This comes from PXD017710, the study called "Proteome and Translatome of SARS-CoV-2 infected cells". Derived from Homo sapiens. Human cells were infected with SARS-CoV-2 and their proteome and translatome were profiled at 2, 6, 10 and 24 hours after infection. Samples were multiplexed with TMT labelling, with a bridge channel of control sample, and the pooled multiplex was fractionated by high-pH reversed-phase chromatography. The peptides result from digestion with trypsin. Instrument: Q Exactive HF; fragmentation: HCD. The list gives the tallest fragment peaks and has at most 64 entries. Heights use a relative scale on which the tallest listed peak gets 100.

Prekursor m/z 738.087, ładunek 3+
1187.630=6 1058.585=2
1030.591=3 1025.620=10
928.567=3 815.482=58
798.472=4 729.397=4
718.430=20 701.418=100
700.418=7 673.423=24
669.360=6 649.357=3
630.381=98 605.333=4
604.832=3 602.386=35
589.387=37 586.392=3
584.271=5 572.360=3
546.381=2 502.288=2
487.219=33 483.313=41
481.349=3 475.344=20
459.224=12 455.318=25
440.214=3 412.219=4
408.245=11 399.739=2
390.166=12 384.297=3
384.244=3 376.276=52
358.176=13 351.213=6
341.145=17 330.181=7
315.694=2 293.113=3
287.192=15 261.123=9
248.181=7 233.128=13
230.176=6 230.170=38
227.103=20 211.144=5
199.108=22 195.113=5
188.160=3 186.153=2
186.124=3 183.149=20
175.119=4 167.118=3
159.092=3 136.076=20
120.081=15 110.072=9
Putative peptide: (+229.16)-GPVFAPPYEPLPENVK(+229.16) 99%
Modified residues: a TMT 6/10/11-plex tag on the N-terminus and a TMT 6/10/11-plex tag on K16; Molecular formula: C100[13C]8H164N20[15N]2O27; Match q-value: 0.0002; Precursor neutral mass: 2211.239 Da; Order not fixed by the main ion series: P7-Y8
Explained peaks: b5 (701.418), b4 (630.381), y5 (815.482), y1 (376.276), b3 (483.313), cleaved tag (230.170), y3 (589.387), a4 (602.386), int PPYE (487.219), a3 (455.318), a5 (673.423), int EP-CO (199.108), int EP (227.103), y2 (475.344), y4 (718.430), imm(Y) (136.076), int PL-CO (183.149), int PEN (341.145), b1 (287.192), imm(F) (120.081), int PPY (358.176), int PY-CO (233.128), int PYE (390.166), y5(2+) (408.245), y7 (1025.620), int PY (261.123), y4-H2O (700.418), b9 (1187.630), int PL (211.144), int PP (195.113), int PPYEP (584.271), b6 (798.472), y6 (928.567), int PP-CO (167.118), y3-NH3 (572.360), b2 (384.244), int YE (293.113), int PENV (440.214), a8 (1030.591), b8 (1058.585)